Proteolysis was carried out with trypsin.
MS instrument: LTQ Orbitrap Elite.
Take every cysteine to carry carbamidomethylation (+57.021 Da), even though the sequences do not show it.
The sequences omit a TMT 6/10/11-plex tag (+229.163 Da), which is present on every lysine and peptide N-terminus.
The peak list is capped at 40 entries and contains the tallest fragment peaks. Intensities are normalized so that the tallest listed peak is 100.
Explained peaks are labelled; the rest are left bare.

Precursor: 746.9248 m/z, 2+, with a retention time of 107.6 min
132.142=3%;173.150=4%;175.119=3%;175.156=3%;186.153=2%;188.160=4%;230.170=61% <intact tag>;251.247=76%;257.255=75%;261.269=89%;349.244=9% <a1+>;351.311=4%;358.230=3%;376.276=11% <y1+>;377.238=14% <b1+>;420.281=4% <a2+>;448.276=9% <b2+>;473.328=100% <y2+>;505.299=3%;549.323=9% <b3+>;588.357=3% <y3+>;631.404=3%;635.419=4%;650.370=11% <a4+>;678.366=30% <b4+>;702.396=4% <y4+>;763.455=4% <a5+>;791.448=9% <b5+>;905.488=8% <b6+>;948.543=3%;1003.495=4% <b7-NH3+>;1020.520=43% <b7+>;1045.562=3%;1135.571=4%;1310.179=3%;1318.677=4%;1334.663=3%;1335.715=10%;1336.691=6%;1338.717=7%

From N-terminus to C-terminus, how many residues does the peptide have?
The peptide is 9 residues long.

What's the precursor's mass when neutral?
Result 1491.835 Da; calc: (m/z − 1.00728) × 2.

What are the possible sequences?
FATEINDPK (prob. 0.99)